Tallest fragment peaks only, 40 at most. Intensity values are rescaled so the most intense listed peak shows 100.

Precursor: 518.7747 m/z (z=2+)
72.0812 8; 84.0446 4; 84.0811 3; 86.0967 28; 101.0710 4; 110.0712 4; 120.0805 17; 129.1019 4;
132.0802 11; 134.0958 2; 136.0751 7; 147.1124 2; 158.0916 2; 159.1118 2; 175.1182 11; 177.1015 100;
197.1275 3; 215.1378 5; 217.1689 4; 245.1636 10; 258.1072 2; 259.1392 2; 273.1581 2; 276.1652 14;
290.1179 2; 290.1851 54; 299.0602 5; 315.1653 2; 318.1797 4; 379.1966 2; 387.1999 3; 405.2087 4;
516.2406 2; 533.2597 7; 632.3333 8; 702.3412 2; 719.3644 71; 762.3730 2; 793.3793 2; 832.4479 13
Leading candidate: (+57.02)-FLSVQETR
Confidence: strong, 90%
Could also be: nothing close
PTMs: carbamidomethylation on the N-terminus
Molecular formula: C45H73N13O15
Theoretical neutral mass: 1035.5349 Da
Error: -0.1 ppm
Bond coverage: 7 of 7
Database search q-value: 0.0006
Neutral mass: 1035.535 Da
Order not shown by the fragments: none
Fragment annotation:
72.0812 V immonium
84.0446 E-H2O immonium
86.0967 L/I immonium
101.0710 Q immonium
120.0805 F immonium
158.0916 y1-NH3
175.1182 y1
177.1015 a1
258.1072 internal-QE
259.1392 y2-NH3
276.1652 y2
290.1851 a2
315.1653 internal-SVQ
318.1797 b2
387.1999 b3-H2O
405.2087 b3
516.2406 y4-NH3
533.2597 y4
632.3333 b5
702.3412 y6-NH3
719.3644 y6
832.4479 y7

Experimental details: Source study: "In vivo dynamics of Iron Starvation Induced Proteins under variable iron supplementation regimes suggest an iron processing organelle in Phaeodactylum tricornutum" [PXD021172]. The origin of the sample is Phaeodactylum tricornutum. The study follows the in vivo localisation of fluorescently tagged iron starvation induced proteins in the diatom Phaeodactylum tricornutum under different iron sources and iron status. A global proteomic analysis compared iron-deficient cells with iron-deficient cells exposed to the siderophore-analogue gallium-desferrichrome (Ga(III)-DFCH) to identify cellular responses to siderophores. Sample conditions: material: cells. Protease used: trypsin. Tandem mass spectra were obtained on Q Exactive Plus.